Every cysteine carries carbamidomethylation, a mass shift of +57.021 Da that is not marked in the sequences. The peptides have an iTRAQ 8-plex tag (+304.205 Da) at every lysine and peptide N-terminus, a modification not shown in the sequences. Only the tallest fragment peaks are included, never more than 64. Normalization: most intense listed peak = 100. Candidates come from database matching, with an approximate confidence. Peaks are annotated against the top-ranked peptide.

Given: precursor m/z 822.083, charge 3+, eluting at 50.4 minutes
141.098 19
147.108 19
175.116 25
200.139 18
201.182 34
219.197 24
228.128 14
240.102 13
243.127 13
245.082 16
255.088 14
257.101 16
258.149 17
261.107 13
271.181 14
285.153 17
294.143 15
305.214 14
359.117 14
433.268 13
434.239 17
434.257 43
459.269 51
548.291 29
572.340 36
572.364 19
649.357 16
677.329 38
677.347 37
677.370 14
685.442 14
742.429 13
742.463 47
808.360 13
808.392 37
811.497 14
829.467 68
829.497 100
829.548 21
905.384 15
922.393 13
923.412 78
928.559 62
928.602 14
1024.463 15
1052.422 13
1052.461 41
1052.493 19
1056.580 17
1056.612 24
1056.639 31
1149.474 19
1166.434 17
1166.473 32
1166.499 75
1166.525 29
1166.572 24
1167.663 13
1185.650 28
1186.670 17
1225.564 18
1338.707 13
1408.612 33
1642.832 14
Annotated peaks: y1+ = 175.116; y4+ = 459.269; y6+ = 685.442; y7+ = 742.463; y8+ = 829.497; y9+ = 928.559; y10+ = 1056.612; y11+ = 1185.650; b1+ = 434.257; b2+ = 548.291; b3+ = 677.347; b4+ = 808.392; b5+ = 923.412; b6+ = 1052.461; b7+ = 1166.499; b9+ = 1408.612; y2-NH3+ = 271.181; y11-H2O+ = 1167.663; b5-H2O+ = 905.384; b7-NH3+ = 1149.474; a3+ = 649.357; a6+ = 1024.463; cleaved tag = 305.214
Hits: {"ENEMDENLEQVSGIIGNLR": 0.99}
Elemental formula: C95[13C]7H170N29[15N]O38S
Calculated mass: 2463.2218 Da
Explained intensity: 50%
Backbone bonds with an ion: 15 of 18
Protein's organism: Felis catus
Measured neutral mass: 2463.227 Da
Order not shown by the fragments: G16-L18

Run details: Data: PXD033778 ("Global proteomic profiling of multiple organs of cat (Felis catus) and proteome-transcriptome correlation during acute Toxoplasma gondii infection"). Source species: Felis catus. The sample: time: 7 days post-infection. The proteins were cleaved with trypsin. The instrument was TripleTOF 5600.